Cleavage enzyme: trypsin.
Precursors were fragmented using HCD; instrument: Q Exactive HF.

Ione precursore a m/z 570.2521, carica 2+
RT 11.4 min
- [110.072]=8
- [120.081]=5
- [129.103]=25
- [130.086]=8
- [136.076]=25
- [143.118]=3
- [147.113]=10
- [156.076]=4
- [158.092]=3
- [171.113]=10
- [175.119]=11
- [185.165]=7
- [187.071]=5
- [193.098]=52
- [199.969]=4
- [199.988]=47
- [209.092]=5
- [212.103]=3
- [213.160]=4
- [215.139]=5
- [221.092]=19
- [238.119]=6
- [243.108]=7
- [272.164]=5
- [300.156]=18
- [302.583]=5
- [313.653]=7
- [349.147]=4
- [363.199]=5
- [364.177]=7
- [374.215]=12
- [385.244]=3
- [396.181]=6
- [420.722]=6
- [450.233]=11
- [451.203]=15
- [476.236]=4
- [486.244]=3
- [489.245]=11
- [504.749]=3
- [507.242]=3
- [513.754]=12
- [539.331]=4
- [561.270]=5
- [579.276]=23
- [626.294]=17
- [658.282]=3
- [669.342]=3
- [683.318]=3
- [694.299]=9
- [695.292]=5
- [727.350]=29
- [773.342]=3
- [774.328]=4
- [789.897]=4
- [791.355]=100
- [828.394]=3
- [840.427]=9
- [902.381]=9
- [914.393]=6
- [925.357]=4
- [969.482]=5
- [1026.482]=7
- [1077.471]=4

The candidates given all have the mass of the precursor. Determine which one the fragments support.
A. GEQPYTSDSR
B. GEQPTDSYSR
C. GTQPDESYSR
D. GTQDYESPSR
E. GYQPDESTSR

E, which is GYQPDESTSR.

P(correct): 0.99
Peak identities:
- 136.076: immonium Y
- 158.092: y(1)-NH3+
- 175.119: y(1)+
- 193.098: a(2)+
- 221.092: b(2)+
- 349.147: b(3)+
- 363.199: y(3)+
- 396.181: y(7)++
- 450.233: y(4)+
- 451.203: y(8)-H2O++
- 561.270: y(5)-H2O+
- 579.276: y(5)+
- 694.299: y(6)+
- 773.342: y(7)-H2O+
- 774.328: y(7)-NH3+
- 791.355: y(7)+
- 902.381: y(8)-NH3+